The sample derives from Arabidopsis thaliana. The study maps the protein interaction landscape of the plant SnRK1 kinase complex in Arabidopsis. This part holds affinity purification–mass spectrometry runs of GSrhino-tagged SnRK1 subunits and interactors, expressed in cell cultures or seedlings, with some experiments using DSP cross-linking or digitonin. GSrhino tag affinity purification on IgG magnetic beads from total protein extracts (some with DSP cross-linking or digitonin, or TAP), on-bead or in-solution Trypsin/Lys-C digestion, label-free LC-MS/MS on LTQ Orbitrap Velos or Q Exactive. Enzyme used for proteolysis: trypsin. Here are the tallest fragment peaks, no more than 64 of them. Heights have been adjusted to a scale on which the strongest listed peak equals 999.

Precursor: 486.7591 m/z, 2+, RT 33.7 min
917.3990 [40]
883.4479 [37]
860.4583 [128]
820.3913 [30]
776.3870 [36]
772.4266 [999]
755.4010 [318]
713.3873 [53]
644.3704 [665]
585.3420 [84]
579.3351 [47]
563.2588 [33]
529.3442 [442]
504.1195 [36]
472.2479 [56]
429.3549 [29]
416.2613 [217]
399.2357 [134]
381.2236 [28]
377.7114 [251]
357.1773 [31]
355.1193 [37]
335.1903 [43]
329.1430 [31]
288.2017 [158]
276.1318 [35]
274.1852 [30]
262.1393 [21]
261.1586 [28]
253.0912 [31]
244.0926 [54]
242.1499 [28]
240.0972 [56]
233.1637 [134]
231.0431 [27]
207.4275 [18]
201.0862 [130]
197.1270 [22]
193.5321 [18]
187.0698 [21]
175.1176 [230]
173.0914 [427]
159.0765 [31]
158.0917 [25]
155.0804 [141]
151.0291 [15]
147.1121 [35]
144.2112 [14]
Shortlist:
1. AEQDLQLR (almost certain)
PTMs: none; Chemical formula: C40H69N13O15; Monoisotopic mass: 971.5036 Da; Bonds covered: 6 of 7
Marked peaks: 175.12 y1, 288.20 y2, 416.26 y3, 529.34 y4, 644.37 y5, 772.43 y6, 201.09 b2, 329.14 b3, 158.09 y1-NH3, 399.24 y3-NH3, 755.40 y6-NH3, 377.71 y6-H2O^2, 173.09 a2, 242.15 internal LQ, 244.09 internal QD, 357.18 internal QDL